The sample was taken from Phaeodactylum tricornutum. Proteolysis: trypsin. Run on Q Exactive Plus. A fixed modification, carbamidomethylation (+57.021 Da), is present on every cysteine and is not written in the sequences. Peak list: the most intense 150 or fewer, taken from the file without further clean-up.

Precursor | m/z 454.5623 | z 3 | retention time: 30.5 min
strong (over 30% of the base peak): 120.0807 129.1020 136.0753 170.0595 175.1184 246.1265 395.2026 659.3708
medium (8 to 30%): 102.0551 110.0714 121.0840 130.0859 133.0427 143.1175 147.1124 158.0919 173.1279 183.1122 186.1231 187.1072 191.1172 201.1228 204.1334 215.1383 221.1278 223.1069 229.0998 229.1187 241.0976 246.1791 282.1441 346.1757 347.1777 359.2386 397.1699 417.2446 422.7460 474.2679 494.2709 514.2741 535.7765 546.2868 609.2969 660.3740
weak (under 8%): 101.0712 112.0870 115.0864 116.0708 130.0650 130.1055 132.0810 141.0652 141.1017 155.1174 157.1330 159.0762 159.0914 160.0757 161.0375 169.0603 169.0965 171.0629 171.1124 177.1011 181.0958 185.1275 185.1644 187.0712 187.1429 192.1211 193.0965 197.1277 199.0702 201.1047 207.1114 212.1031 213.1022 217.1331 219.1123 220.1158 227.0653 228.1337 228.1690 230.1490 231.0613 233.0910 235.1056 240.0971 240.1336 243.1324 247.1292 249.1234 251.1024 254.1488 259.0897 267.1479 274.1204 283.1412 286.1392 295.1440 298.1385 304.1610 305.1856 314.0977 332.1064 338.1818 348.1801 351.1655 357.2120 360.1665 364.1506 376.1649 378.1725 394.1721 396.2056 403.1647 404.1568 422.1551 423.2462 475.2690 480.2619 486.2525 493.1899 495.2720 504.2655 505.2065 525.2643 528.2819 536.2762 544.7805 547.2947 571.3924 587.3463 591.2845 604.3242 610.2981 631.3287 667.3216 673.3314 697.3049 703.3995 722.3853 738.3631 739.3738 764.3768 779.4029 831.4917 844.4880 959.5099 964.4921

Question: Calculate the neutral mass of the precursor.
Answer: 1360.665 Da, the result of (m/z minus 1.00728) times 3.

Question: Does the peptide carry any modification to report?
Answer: No reportable modification.

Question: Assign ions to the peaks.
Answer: 175.1184 y(1) +R, 304.1610 y(2) +E, 417.2446 y(3) +I, 546.2868 y(4) +E, 659.3708 y(5) +L, 844.4880 y(7) +GK, 422.7460 y(7)++, 959.5099 y(8) +D, 480.2619 y(8)++, 544.7805 y(9)++ +E, 274.1204 b(2) +CL, 403.1647 b(3) +E, 158.0919 y(1)-NH3, 528.2819 y(4)-H2O, 535.7765 y(9)-H2O++, 133.0427 a(1), 246.1265 a(2), 102.0551 imm(E), 112.0870 imm(R-NH3), 247.1292 a(2) M+1, 423.2462 y(7)++ M+1, 536.2762 y(9)-H2O++ M+1, 547.2947 y(4) M+1, 660.3740 y(5) M+1

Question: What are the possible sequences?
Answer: CLEDGKLEIER
Probability correct: 99%

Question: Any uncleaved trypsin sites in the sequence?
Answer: The sequence shows 1: after K6.

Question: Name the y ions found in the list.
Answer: y1, y2, y3, y4, y5, y7, y8 and y9.

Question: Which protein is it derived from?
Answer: isoleucine--tRNA ligase (PTTT1_LOCUS22731, A0A8J9X4S7), residues 923 to 933.